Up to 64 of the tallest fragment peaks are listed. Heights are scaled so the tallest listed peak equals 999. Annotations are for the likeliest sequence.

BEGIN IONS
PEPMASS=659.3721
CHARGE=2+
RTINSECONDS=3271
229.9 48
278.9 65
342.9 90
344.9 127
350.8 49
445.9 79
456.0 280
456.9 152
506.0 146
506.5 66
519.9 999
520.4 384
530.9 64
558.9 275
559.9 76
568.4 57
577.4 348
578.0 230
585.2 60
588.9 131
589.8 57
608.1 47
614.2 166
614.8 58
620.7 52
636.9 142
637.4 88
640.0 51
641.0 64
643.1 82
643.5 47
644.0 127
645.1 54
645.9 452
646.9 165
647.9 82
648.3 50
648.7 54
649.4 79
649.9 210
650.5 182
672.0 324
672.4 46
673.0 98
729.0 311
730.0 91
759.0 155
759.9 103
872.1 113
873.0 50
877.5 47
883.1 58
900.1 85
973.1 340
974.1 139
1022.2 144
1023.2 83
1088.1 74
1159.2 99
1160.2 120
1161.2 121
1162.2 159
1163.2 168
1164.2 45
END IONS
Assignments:
- y2, 278.9
- b1, 344.9
- b2, 445.9
- b8++, 519.9
- a3, 530.9
- b3, 558.9
- b3 isotope, 559.9
- y5, 588.9
- y5 isotope, 589.8
- a4, 644.0
- y6, 645.9
- y6 isotope, 646.9
- parent-H2O++, 649.9
- b4, 672.0
- b5, 729.0
- b5 isotope, 730.0
- y7, 759.0
- y8, 872.1
- y8 isotope, 873.0
- b7, 883.1
- y9, 973.1
- y9 isotope, 974.1
- b8-NH3, 1022.2
- b8-NH3 isotope, 1023.2
Peptide matches:
- (tmt)-DTLLGPGRPY - 99%
Precursor mass error: +0.4 ppm; Share of listed intensity explained: 51%; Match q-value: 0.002; Protein match: L-dopachrome tautomerase (DCT, P40126)

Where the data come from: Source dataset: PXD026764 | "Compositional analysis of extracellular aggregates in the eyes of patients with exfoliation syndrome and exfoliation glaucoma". This sample is of Homo sapiens origin. The protease here was trypsin. Measured on Orbitrap Fusion (CID). MS2 resolution: low (0.5 m/z tolerance).